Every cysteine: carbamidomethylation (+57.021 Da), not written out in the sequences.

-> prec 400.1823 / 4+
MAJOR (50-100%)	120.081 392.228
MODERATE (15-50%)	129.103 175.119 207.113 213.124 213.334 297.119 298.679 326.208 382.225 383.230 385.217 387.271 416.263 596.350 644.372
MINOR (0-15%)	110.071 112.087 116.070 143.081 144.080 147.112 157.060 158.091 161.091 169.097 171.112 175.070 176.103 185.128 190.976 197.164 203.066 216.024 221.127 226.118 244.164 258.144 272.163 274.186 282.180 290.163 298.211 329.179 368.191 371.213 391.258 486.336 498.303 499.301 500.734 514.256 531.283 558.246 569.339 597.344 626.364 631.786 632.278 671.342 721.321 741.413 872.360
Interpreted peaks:
mz,ion
110.071,imm. H
120.081,imm. F
147.112,y1
207.113,y3++
258.144,y2-H2O
500.734,y8++
514.256,y4
558.246,y9++
631.786,y10++
872.360,y7
Best candidate: FSTFDKDQDTHEK
Estimated probability: 99%
Other candidates: none close
Modifications: none | Molecular formula: C69H100N18O26 | Calculated monoisotopic mass: 1596.7056 Da | Share of listed intensity explained: 20% | Source protein: Microfibril-associated glycoprotein 4-like isoform X1 (mfap4.5, A0AC58I5B7) | Species: Danio rerio

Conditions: The biological material was derived from Danio rerio. Conditions of this sample: material: gastrointestinal tract. Proteolytic enzyme: trypsin. Instrument = Q Exactive HF; fragmentation = HCD.